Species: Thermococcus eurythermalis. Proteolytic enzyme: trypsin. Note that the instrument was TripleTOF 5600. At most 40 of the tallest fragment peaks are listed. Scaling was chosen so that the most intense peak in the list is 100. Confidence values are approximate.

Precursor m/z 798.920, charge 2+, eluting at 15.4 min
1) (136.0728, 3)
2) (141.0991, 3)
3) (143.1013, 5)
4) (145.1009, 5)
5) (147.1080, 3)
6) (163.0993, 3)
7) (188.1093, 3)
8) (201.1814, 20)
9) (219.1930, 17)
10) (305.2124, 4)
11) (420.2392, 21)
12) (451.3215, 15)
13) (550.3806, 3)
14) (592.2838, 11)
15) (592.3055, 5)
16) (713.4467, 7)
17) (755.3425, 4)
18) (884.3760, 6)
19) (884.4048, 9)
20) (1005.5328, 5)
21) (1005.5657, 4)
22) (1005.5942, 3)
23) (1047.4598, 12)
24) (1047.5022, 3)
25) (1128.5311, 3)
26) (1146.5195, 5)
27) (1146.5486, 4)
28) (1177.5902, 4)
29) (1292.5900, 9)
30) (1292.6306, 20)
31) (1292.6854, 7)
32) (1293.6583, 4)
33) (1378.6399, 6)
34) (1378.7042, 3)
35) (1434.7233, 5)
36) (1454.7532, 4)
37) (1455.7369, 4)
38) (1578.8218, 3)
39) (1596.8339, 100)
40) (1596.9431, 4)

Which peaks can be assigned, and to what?
451.3215: y1, 550.3806: y2, 713.4467: y3, 1005.5657: y5, 1177.5902: y7, 420.2392: b1, 592.2838: b3, 755.3425: b4, 884.4048: b5, 1047.4598: b6, 1146.5195: b7, 1128.5311: b7-H2O, 1596.8339: parent, 136.0728: imm(Y), 305.2124: whole tag

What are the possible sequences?
[iTRAQ8plex]-DGDYEYVK[iTRAQ8plex] 99%

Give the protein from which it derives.
Deoxyribose-phosphate aldolase (deoC, A0A097QRW8), residues 104 to 111.